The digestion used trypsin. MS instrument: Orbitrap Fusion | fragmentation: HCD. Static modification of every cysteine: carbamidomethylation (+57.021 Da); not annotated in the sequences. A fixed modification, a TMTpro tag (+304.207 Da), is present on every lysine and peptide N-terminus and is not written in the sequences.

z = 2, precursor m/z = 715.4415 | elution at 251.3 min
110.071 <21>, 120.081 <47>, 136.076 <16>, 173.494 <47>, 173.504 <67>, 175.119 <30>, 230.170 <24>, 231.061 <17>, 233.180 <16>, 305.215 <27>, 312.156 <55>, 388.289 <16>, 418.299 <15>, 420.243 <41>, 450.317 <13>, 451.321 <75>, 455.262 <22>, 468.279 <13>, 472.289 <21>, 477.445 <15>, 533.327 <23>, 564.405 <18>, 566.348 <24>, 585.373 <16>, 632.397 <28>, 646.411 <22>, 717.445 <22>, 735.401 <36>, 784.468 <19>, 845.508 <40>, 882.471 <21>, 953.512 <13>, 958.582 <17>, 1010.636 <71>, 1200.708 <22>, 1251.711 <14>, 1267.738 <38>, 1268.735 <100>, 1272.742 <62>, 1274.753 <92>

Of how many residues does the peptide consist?
The peptide has 10 residues.

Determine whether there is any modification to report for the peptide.
None to report.

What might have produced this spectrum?
DLLAQLPSLR
P(correct): 99%

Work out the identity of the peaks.
175.119,y1
305.215,whole tag
420.243,b1
455.262,y4-NH3
472.289,y4
533.327,b2
585.373,y5
646.411,b3
717.445,b4
784.468,y7
845.508,b5
1010.636,y9

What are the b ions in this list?
b1, b2, b3, b4 and b5.

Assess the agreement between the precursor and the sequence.
Calculation gives m/z 715.4385, hence an error of +4.2 ppm.

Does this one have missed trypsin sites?
None present.

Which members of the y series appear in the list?
y1, y4, y5, y7 and y9.